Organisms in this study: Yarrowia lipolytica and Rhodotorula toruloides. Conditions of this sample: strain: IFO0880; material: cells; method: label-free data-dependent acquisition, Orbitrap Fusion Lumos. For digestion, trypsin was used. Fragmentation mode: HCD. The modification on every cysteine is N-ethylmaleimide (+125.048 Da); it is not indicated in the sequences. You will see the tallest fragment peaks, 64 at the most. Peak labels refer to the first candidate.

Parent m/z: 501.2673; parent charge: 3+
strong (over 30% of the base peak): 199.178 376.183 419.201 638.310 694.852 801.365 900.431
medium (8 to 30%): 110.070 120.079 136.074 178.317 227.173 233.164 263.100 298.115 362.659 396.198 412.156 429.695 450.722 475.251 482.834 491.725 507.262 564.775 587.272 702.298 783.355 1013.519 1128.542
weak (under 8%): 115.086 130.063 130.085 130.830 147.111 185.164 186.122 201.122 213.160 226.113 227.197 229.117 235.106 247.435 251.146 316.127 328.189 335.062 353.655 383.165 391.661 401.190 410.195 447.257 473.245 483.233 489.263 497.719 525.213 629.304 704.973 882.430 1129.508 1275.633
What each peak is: 147.111 -> y1; 587.272 -> y5; 702.298 -> y6; 801.365 -> y7; 401.190 -> y7^2; 900.431 -> y8; 450.722 -> y8^2; 1013.519 -> y9; 507.262 -> y9^2; 1128.542 -> y10; 564.775 -> y10^2; 638.310 -> y11^2; 694.852 -> y12^2; 227.173 -> b2; 489.263 -> b4; 130.085 -> y1-NH3; 783.355 -> y7-H2O; 882.430 -> y8-H2O; 629.304 -> y11-H2O^2; 199.178 -> a2; 185.164 -> internal LV-CO; 201.122 -> internal DL-CO; 213.160 -> internal LV; 229.117 -> internal DL; 235.106 -> internal FD-CO; 263.100 -> internal FD; 376.183 -> internal LFD; 475.251 -> internal FDLV; 110.070 -> Imm-H; 120.079 -> Imm-F
Rank 1: ILFDLVVN(deam)HTSDK, confident
Modifications: deamidation on N8 | Formula: C68H108N16O22 | Order not fixed by the main ion series: H9-D12